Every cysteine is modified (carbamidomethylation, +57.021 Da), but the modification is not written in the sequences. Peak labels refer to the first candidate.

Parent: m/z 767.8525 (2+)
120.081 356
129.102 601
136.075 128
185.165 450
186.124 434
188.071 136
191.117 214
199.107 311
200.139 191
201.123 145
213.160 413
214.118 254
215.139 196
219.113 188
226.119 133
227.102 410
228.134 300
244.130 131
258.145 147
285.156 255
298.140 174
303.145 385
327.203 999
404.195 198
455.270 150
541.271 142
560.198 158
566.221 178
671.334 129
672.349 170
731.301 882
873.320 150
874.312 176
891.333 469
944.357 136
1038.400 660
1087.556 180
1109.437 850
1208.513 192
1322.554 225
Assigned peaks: {"120.081": "immonium F", "185.165": "a2", "186.124": "internal NV-CO", "191.117": "internal AF-CO", "200.139": "internal LN-CO", "213.160": "b2", "214.118": "internal NV", "219.113": "internal AF", "228.134": "internal LN", "285.156": "internal NVA", "303.145": "y2", "327.203": "b3", "404.195": "y3", "566.221": "internal PDDTH", "731.301": "y6", "873.320": "y7-H2O", "891.333": "y7", "1038.400": "y8", "1109.437": "y9", "1208.513": "y10", "1322.554": "y11"}
Interpretation: VLNVAFCPDDTHF [confident, 99%]
Formula: C69H99N17O21S
Monoisotopic mass: 1533.6922 Da
Precursor error: -1.2 ppm
Bonds covered: 8 of 12
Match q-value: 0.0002
Source protein: Superkiller complex protein 8 (SKIC8, Q9GZS3)
Location: 235-247
Precursor neutral mass: 1533.690 Da

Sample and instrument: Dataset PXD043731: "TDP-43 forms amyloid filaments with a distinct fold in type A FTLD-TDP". Sampled organism(s): Homo sapiens. Digestion: chymotrypsin. The instrument was Orbitrap Eclipse, and the fragmentation method was HCD.